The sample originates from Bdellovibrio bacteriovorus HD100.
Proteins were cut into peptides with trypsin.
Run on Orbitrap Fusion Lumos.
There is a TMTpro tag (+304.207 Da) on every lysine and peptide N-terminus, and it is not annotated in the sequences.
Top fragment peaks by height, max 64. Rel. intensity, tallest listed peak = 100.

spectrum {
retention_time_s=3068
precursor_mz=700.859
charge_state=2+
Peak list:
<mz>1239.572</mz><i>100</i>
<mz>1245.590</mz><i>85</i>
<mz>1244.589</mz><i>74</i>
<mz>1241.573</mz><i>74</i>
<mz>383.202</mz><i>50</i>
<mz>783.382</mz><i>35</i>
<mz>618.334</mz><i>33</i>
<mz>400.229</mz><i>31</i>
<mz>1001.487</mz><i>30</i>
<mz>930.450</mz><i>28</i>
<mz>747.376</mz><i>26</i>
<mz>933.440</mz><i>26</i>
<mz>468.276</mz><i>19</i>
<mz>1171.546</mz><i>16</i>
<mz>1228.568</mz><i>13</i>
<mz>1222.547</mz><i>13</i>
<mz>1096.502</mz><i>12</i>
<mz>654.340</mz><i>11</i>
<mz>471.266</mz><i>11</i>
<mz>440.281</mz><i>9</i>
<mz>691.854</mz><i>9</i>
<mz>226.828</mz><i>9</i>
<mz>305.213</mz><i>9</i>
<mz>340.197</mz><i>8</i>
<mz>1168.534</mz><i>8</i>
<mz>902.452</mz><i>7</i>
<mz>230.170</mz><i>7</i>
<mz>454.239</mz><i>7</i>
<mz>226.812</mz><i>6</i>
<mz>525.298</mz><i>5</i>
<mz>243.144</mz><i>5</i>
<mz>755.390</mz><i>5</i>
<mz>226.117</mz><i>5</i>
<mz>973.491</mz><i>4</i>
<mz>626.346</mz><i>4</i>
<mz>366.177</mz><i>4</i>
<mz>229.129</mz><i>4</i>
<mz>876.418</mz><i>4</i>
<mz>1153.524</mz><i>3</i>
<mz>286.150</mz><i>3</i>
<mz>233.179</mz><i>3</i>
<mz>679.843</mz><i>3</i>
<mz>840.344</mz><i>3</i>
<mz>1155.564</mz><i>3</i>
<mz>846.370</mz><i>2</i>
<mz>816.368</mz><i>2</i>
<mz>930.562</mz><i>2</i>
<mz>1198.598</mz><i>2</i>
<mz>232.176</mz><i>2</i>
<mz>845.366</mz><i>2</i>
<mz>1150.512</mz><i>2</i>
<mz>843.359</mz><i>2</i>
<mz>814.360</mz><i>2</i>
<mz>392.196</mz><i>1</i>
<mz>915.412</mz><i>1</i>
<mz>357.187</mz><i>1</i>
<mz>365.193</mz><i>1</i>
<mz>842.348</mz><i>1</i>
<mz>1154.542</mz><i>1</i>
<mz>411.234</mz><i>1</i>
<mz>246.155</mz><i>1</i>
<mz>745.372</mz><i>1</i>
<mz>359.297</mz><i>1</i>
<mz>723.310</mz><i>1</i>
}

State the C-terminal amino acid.
Arginine [R].

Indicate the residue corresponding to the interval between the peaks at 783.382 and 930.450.
The peaks are 147.068 apart, matching phenylalanine (F) with residue mass 147.068.

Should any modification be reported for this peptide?
Nope.

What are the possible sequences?
YGEEFAPGAR (0.99)

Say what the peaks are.
int(APG) 226.117
y2-NH3 229.129
y2 246.155
y3-NH3 286.150
cleaved tag 305.213
y4-NH3 383.202
y4 400.229
a1 440.281
y5-NH3 454.239
b1 468.276
y5 471.266
b2 525.298
y6 618.334
a3 626.346
b3 654.340
p-H2O(2+) 691.854
y7 747.376
a4 755.390
b4 783.382
y8 876.418
a5 902.452
b5 930.450
y9 933.440
a6 973.491
b6 1001.487
b8 1155.564

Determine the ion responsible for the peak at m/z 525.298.
The ion b2 accounts for m/z 525.298: the first 2 residues (YG), charge 1+.

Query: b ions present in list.
b1, b2, b3, b4, b5, b6 and b8.

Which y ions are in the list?
y2, y4, y5, y6, y7, y8 and y9.